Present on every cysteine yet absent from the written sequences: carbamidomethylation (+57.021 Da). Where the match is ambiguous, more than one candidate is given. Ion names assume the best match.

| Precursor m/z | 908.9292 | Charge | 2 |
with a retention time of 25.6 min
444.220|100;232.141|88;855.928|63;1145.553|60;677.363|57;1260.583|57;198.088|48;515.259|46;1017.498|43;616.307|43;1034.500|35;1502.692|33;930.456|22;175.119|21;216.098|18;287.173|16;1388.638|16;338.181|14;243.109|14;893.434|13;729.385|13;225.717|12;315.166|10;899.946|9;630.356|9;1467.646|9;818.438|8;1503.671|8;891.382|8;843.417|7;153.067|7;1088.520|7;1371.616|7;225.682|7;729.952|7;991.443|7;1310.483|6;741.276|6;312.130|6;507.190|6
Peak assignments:
175.12 → y1
232.14 → y2
444.22 → y4
515.26 → y5
616.31 → y6
729.39 → y7
930.46 → y9
1017.50 → y10
1088.52 → y11
1145.55 → y12
1260.58 → y13
1388.64 → y14
1502.69 → y15
216.10 → b3
315.17 → b4
1371.62 → y14-NH3
198.09 → b3-H2O
287.17 → a4
243.11 → internal NQ
Proposed sequence: GSAVNQDGASSNLTAPN[Deamidated]GR
Reliability: 0.99
Other candidates: none found
Modified residues: deamidation on N17; Formula: C71H117N25O31; Calculated monoisotopic mass: 1815.8347 Da; Error: +5.0 ppm; Share of listed intensity explained: 68%; Bond coverage: 14 of 18; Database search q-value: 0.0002; Species: Streptomyces peucetius; Neutral mass: 1815.844 Da; Residues whose order the peaks leave open: G1-A3, S11-N12, P16-N17

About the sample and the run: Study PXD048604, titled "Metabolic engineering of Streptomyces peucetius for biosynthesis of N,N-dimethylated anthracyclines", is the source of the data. The biological source of the sample is Streptomyces peucetius subsp. caesius. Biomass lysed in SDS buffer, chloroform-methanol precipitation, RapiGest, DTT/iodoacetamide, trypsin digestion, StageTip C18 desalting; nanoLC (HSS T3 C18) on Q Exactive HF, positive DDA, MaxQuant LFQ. Enzyme used for proteolysis: trypsin. These are HCD spectra acquired on Q Exactive HF.